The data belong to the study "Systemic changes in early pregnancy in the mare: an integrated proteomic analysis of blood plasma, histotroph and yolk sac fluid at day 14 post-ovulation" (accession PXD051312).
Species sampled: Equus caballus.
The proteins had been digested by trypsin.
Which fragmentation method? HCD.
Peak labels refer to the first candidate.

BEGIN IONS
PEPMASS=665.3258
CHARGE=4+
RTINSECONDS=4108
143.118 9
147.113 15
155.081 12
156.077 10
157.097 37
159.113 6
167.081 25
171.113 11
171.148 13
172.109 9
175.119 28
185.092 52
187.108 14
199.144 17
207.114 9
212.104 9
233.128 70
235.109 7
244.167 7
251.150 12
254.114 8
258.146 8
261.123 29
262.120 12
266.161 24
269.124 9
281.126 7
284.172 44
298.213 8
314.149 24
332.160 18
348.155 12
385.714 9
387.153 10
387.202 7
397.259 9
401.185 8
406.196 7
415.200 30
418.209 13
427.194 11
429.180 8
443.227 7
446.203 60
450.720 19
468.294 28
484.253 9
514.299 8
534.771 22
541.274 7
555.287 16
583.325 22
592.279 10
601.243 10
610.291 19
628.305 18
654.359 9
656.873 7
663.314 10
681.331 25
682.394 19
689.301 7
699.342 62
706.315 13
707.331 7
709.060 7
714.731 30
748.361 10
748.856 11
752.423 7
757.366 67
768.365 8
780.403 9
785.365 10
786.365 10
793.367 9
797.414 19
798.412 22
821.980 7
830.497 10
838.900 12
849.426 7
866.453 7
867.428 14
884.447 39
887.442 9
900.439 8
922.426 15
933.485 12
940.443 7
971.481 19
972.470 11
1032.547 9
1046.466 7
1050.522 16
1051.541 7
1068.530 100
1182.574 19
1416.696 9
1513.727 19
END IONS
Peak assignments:
  1068.530 y10
  233.128 int. PY-CO
  757.366 y14 2+
  699.342 b9
  446.203 int. PSFN
  185.092 int. SP
  284.172 y2
  884.447 y8
  157.097 int. SP-CO
  261.123 int. PY
  468.294 y4
  681.331 b9-H2O
  167.081 int. SP-H2O
  314.149 int. PSF-H2O
  266.161 y2-H2O
  798.412 b10
  534.771 y10 2+
  583.325 y5
  1182.574 y11
  971.481 y9
  797.414 y7
  610.291 b8-H2O
  682.394 y6
  1513.727 y14
  332.160 int. PSF
  628.305 b8
  1050.522 y10-H2O
  147.113 y1
  922.426 b20-H2O 2+
  867.428 b11-H2O
  187.108 int. VS
  348.155 int. SPY
  262.120 int. FN
  251.150 int. LH
  838.900 y15 2+
  155.081 int. GP
  171.113 int. AV
  748.856 y14-NH3 2+
  592.279 int. PYPSF
  387.153 int. PSSD
  748.361 y14-H2O 2+
  780.403 b10-H2O
  269.124 int. GGPG
  143.118 int. AV-CO
  207.114 int. SF-CO
  1416.696 y13
  484.253 b6
  397.259 y3
  212.104 int. NP
  258.146 int. SAV
  541.274 b7
  443.227 b11 2+
  387.202 b5
  235.109 int. SF
  159.113 int. VS-CO
Interpretation: GSKGGPGSAVSPYPSFNPSSDVDALHK, probability 0.99
Modified residues: none
Monoisotopic mass: 2657.2722 Da
Precursor mass error: +0.7 ppm
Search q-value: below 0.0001
Organism: Equus caballus